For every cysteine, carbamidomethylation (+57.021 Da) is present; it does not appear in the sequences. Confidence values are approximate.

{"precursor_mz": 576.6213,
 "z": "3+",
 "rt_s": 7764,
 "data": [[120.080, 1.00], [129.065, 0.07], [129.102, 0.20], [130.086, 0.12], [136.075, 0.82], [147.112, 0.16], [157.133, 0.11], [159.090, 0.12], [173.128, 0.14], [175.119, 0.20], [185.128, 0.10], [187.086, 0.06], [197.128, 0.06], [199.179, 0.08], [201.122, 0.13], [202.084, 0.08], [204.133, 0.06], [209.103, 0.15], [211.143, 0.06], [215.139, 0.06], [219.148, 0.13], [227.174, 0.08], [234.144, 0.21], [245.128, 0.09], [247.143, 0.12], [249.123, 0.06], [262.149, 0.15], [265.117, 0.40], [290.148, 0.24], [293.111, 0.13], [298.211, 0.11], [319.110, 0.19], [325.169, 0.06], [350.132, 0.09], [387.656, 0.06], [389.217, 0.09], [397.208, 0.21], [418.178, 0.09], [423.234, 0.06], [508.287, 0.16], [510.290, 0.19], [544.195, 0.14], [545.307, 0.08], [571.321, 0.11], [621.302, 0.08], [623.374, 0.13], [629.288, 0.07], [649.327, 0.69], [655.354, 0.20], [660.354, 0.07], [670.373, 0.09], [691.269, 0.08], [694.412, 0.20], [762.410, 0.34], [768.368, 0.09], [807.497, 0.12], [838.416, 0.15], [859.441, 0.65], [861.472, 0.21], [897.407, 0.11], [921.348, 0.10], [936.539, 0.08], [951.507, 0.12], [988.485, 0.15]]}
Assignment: AHM[Oxidation]GMFTELAILYSK
Conf.: tentative, 55%
Next best: AHMGM[Oxidation]FTELAILYSK, tentative, 40%
The site of the modification is ambiguous.
Precursor neutral mass: 1726.842 Da
Annotated peaks (first sequence):
147.112 y1+
234.144 y2+
397.208 y3+
510.290 y4+
623.374 y5+
694.412 y6+
807.497 y7+
936.539 y8+
209.103 b2+
544.195 b5+
691.269 b6+
921.348 b8+
129.102 y1-H2O+
130.086 y1-NH3+
387.656 b7-H2O++
298.211 LAI internal
120.080 immonium F
136.075 immonium Y
Probable co-eluting peptide: YEGFFGLYR (2+, m/z 576.28): y1+ 175.119, b2+ 293.111, b3+ 350.132, y4+ 508.287, y5+ 655.354, y7+ 859.441, y8+ 988.485

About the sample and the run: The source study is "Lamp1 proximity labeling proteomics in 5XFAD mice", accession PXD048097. Origin (species): Mus musculus. Experimental condition: treatment: proximity labeling with Lamp1 bait. Protein digestion was performed with trypsin. Acquisition: HCD on Q Exactive.